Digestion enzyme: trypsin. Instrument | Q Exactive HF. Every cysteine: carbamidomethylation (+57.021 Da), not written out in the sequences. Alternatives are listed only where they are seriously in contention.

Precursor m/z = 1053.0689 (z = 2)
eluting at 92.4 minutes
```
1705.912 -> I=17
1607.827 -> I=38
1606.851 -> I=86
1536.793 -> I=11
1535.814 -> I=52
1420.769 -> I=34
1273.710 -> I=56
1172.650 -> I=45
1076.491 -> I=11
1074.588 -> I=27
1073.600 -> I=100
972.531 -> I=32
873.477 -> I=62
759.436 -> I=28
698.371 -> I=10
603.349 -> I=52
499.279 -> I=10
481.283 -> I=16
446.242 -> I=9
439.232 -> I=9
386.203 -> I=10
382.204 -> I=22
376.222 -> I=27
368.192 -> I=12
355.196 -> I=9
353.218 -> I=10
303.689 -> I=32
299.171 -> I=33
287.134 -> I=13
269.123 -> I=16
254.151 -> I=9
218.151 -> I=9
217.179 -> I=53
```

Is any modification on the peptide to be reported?
No, nothing to report.

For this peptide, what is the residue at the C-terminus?
Lysine, K.

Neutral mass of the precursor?
A neutral mass of 2104.123 Da follows from (m/z − 1.00728) × 2.

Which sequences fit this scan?
IGQTVADFTVTVNGVNLSAAK
How sure: 0.99
Next best: none close

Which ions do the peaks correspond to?
218.151 = y2 | 376.222 = y4 | 603.349 = y6 | 759.436 = y8 | 873.477 = y9 | 972.531 = y10 | 1073.600 = y11 | 1172.650 = y12 | 1273.710 = y13 | 1420.769 = y14 | 1535.814 = y15 | 1606.851 = y16 | 1705.912 = y17 | 299.171 = b3 | 499.279 = b5 | 382.204 = b4-18 | 481.283 = b5-18 | 269.123 = int GQT-18 | 287.134 = int GQT | 386.203 = int GQTV

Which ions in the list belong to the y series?
y2, y4, y6, y8, y9, y10, y11, y12, y13, y14, y15, y16 and y17.

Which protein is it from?
Phosphoribosylformylglycinamidine synthase (IGS65_007835, A0AAX1K1G7), residues 913 to 933.

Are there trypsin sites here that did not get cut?
No site was missed.

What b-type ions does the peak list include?
b3 and b5.